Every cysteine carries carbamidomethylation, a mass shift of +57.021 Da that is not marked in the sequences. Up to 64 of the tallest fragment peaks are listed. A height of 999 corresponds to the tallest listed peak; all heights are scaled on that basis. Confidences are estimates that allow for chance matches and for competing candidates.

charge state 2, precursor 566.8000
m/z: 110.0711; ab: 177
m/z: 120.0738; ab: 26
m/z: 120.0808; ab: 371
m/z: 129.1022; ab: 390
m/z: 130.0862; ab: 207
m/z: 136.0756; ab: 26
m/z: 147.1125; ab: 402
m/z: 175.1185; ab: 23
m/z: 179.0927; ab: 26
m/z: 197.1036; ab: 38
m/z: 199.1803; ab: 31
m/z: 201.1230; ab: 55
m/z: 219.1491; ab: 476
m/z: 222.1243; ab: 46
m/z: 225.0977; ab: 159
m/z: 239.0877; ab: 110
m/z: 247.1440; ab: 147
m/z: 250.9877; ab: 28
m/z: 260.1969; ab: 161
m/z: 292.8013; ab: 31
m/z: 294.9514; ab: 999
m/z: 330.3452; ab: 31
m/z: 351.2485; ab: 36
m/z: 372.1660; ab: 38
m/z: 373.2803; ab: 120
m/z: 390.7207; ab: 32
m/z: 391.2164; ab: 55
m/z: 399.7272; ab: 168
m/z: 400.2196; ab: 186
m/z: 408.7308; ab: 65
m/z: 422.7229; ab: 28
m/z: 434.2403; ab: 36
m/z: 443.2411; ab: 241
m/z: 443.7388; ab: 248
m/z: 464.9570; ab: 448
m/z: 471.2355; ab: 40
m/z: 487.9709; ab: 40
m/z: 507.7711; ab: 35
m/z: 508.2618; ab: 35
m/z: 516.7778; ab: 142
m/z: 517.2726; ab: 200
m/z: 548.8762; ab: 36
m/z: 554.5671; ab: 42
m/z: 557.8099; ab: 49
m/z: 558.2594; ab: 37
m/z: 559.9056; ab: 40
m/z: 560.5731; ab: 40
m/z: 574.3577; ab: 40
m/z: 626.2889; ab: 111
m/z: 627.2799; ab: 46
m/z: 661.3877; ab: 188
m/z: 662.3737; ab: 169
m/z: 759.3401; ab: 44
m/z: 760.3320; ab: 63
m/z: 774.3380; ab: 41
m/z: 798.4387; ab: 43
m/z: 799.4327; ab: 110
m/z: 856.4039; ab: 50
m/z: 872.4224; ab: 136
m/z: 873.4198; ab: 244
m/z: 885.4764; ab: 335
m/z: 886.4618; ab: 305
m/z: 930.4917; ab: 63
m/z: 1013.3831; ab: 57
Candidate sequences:
1. VFSHSSN[Deamidated]LIK 0.75
2. VFSHSSNLIK selected as M+1 0.10
Deamidation and a 13C precursor both add about 1 Da.
Protein match: Zinc finger protein with KRAB and SCAN domains 4 (ZKSCAN4, Q969J2); Protein positions: 384-393; Protein's organism: Homo sapiens
Peak annotations under the best match:
147.1125	y1
260.1969	y2
373.2803	y3
662.3737	y6
799.4327	y7
400.2196	y7^2
886.4618	y8
443.7388	y8^2
517.2726	y9^2
247.1440	b2
471.2355	b4
558.2594	b5
760.3320	b7
873.4198	b8
129.1022	y1-H2O
130.0862	y1-NH3
391.2164	y7-H2O^2
508.2618	y9-H2O^2
627.2799	b6-H2O
219.1491	a2
443.2411	a4
197.1036	int(SH-CO)
225.0977	int(SH)
372.1660	int(FSH)
110.0711	imm. H
120.0808	imm. F

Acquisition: Species of origin: Homo sapiens. Peptides were generated by digestion with trypsin. Fragmentation: HCD.